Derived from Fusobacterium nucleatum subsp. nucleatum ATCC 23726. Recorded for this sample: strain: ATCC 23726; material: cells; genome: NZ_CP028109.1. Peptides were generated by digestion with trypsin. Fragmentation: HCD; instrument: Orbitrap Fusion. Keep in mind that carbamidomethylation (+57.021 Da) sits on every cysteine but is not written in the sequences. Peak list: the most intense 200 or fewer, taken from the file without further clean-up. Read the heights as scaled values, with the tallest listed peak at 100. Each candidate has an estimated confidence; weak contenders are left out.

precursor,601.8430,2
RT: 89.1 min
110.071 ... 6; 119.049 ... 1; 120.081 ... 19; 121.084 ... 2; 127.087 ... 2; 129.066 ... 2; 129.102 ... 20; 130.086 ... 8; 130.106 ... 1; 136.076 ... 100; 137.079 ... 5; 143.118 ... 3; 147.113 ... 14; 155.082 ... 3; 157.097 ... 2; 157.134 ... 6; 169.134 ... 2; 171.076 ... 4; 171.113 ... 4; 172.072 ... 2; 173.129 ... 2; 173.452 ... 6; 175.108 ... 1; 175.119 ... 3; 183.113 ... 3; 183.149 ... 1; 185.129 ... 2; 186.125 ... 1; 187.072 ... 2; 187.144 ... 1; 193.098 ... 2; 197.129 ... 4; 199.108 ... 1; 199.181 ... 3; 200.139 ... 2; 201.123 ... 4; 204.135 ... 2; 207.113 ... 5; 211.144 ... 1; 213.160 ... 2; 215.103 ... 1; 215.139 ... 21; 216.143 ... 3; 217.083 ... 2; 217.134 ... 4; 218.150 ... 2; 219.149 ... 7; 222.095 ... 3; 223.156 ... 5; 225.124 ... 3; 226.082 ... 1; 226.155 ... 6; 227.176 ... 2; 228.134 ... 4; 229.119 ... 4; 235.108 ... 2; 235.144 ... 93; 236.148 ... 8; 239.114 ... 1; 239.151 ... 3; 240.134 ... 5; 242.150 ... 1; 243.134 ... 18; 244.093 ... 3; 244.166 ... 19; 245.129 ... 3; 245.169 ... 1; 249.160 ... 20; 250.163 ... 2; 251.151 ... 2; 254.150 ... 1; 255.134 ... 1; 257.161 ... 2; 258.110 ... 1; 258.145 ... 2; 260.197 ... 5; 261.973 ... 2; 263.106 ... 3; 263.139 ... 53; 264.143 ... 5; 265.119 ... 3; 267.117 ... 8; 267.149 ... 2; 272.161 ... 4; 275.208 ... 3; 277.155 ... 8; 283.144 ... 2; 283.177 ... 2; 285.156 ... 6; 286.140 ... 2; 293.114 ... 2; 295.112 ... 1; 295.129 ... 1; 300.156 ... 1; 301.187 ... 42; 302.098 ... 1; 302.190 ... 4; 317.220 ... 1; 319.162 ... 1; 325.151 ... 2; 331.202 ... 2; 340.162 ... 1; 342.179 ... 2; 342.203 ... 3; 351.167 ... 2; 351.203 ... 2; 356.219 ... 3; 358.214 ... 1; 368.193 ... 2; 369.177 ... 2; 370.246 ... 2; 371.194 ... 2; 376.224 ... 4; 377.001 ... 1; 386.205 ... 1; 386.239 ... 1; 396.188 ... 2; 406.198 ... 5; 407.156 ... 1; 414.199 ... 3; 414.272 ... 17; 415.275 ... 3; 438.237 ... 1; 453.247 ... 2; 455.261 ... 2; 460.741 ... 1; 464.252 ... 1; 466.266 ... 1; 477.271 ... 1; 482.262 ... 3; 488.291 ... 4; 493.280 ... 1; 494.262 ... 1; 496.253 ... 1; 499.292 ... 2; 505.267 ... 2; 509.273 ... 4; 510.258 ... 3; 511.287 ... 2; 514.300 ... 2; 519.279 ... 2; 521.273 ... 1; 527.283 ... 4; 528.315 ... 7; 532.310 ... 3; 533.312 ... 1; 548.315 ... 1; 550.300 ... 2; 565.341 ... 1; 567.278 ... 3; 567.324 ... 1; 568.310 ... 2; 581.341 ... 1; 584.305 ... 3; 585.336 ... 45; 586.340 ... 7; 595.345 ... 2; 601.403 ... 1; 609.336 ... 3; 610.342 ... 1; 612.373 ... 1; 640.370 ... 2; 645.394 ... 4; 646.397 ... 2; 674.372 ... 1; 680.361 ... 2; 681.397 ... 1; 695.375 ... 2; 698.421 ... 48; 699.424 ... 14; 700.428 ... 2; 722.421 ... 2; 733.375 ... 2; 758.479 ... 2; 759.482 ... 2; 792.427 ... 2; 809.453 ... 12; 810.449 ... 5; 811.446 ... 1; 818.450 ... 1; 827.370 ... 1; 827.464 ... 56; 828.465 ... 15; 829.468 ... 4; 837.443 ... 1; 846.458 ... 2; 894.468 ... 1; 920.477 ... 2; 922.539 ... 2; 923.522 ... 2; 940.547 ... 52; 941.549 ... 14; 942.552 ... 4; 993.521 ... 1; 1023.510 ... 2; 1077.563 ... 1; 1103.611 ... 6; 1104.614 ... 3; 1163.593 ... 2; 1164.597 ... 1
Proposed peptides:
* VYIELGNLGPK (very high)
Mods: none
Theoretical neutral mass: 1201.6707 Da
Precursor error: +0.6 ppm
Matched intensity: 72%
Protein's organism: Fusobacterium nucleatum
Observed mass: 1201.671 Da
Order not shown by the fragments: none
Annotation: 136.08 is Y immonium, 235.14 is a2, 827.46 is y8, 263.14 is b2, 940.55 is y9, 698.42 is y7, 585.34 is y6, 301.19 is y3, 215.14 is internal-IE-CO, 249.16 is internal-YI-CO, 129.10 is y1-H2O, 244.17 is y2, 243.13 is internal-IE, 414.27 is y4, 828.47 is y8 13C, 147.11 is y1, 941.55 is y9 13C, 699.42 is y7 13C, 809.45 is y8-H2O, 236.15 is a2 13C, 130.09 is y1-NH3, 277.16 is internal-YI, 586.34 is y6 13C, 528.32 is y5, 226.16 is y2-H2O, 285.16 is internal-LGN, 1103.61 is y10, 137.08 is Y immonium 13C, 810.45 is y8-H2O 13C, 406.20 is internal-YIE, 264.14 is b2 13C, 228.13 is internal-NL, 302.19 is y3 13C, 376.22 is b3, 942.55 is y9 13C2, 171.11 is internal-LG, 829.47 is y8 13C2, 414.20 is internal-ELGN, 415.28 is y4 13C, 1104.61 is y10 13C, 356.22 is internal-IEL, 155.08 is internal-GP, 225.12 is internal-IE-H2O, 216.14 is internal-IE-CO 13C, 245.13 is b2-H2O, 143.12 is internal-LG-CO, 568.31 is y6-NH3, 172.07 is internal-GN, 923.52 is y9-NH3, 511.29 is y5-NH3, 127.09 is internal-GP-CO, 922.54 is y9-H2O, 505.27 is b4, 250.16 is internal-YI-CO 13C, 283.18 is y3-H2O, 342.18 is internal-GNLG, 700.43 is y7 13C2, 200.14 is internal-NL-CO, 519.28 is internal-YIEL, 245.17 is y2 13C, 358.21 is b3-H2O, 300.16 is internal-ELG, 130.11 is y1-H2O 13C, 681.40 is y7-NH3, 811.45 is y8-H2O 13C2, 477.27 is a4